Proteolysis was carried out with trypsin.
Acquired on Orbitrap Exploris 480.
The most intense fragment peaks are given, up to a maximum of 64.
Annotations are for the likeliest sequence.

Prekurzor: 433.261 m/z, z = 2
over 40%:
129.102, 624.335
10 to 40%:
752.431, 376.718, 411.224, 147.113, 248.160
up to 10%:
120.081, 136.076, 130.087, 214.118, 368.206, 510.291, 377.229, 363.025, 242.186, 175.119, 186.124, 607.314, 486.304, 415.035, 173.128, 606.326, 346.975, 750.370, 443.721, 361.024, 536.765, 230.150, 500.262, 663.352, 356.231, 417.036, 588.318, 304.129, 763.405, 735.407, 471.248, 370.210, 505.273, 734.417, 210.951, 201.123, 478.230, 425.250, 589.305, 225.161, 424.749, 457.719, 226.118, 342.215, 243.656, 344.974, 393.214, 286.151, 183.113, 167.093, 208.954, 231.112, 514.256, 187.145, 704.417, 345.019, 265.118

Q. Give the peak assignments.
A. 147.113 [y1 +K] | 248.160 [y2 +T] | 411.224 [y3 +Y] | 510.291 [y4 +V] | 624.335 [y5 +N] | 752.431 [y6 +K] | 376.718 [y6(2+)] | 242.186 [b2 +IK] | 356.231 [b3 +N] | 129.102 [y1-H2O] | 130.087 [y1-NH3] | 230.150 [y2-H2O] | 393.214 [y3-H2O] | 606.326 [y5-H2O] | 607.314 [y5-NH3] | 734.417 [y6-H2O] | 735.407 [y6-NH3] | 368.206 [y6-NH3(2+)] | 225.161 [b2-NH3] | 424.749 [parent-NH3(2+)] | 186.124 [int. NV-CO] | 214.118 [int. NV] | 265.118 [int. YT] | 342.215 [int. KNV] | 478.230 [int. NVYT] | 505.273 [int. KNVY] | 136.076 [imm(Y)]

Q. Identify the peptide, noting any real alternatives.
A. {"IKNVYTK": "very high, 99%"}

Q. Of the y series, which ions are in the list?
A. y1, y2, y3, y4, y5 and y6.

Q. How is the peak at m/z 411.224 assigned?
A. Ion: y3. m/z: 411.224. Corresponds to the last 3 residues (YTK), charge 1+.